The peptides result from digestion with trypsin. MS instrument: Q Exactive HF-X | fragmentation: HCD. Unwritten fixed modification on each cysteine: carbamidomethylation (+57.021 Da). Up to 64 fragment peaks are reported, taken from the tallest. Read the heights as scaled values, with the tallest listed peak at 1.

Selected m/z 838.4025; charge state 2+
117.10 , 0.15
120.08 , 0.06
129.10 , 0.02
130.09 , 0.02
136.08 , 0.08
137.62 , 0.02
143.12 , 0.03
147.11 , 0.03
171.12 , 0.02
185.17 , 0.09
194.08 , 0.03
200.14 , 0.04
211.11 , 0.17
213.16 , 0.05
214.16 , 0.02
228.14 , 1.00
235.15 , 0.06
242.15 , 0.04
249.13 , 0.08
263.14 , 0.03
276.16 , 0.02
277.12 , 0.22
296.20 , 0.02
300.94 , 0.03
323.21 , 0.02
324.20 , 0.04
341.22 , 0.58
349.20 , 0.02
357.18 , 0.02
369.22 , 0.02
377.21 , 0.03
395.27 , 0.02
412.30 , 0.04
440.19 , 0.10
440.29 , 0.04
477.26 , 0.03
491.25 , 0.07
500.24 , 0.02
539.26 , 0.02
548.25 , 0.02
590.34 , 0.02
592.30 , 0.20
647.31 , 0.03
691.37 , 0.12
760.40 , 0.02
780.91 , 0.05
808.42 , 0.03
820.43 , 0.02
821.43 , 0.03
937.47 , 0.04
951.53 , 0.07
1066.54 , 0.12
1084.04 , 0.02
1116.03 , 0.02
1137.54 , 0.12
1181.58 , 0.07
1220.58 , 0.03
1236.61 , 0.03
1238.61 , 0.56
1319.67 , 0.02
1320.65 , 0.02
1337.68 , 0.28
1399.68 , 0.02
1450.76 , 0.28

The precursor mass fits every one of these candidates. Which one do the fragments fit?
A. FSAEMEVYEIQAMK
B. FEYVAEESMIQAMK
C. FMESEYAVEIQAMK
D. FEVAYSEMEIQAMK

B
The b and y ion matches total 4 for A, 11 for B, 4 for C and 5 for D.

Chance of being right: 99%
What each peak is:
m/z 120.08: immonium F
m/z 129.10: y1-18
m/z 130.09: y1-17
m/z 136.08: immonium Y
m/z 147.11: y1
m/z 249.13: a2
m/z 277.12: b2
m/z 349.20: y3
m/z 440.19: b3
m/z 477.26: y4
m/z 539.26: b4
m/z 590.34: y5
m/z 808.42: y7
m/z 937.47: y8
m/z 1137.54: y10
m/z 1236.61: y11
m/z 1399.68: y12